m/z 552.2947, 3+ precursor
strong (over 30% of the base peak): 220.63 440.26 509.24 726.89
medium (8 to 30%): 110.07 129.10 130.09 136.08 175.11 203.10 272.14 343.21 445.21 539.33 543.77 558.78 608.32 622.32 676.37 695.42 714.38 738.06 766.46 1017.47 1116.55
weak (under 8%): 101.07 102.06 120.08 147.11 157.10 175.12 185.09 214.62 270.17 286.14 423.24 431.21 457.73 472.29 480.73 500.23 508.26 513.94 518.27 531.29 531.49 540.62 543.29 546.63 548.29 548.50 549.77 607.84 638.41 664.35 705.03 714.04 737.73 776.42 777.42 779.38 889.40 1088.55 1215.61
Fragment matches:
imm. E 102.06
imm. H 110.07
internal GV-CO 129.10
imm. Y 136.08
internal GV 157.10
a2 175.11
y1 175.12
b2-H2O 185.09
b2 203.10
y4++ 220.63
y5++ 270.17
b3-H2O 286.14
y3 343.21
y4-NH3 423.24
y4 440.26
b7++ 445.21
b8++ 480.73
b9-H2O++ 500.23
b9++ 509.24
y5 539.33
b10-H2O++ 549.77
b10++ 558.78
y11++ 607.84
y6 638.41
y12++ 676.37
y7 695.42
y13++ 726.89
y8 766.46
y14++ 777.42
b9 1017.47
a10 1088.55
b10 1116.55
b11 1215.61
Peptide call: TTTHRYEAGVVPPAR
Conf.: firm
Also possible: none
PTMs: none
Elemental formula: C72H115N23O22
Theoretical neutral mass: 1653.8587 Da
Mass error: +2.2 ppm
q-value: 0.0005
Cleavage: one end was not made by the enzyme

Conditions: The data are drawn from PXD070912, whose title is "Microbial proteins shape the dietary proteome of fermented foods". Conditions of this sample: material: tempeh; extract: SDS lysate, S-Trap tryptic peptides. enzyme=trypsin. Instrument: Orbitrap Exploris 480; fragmentation: HCD.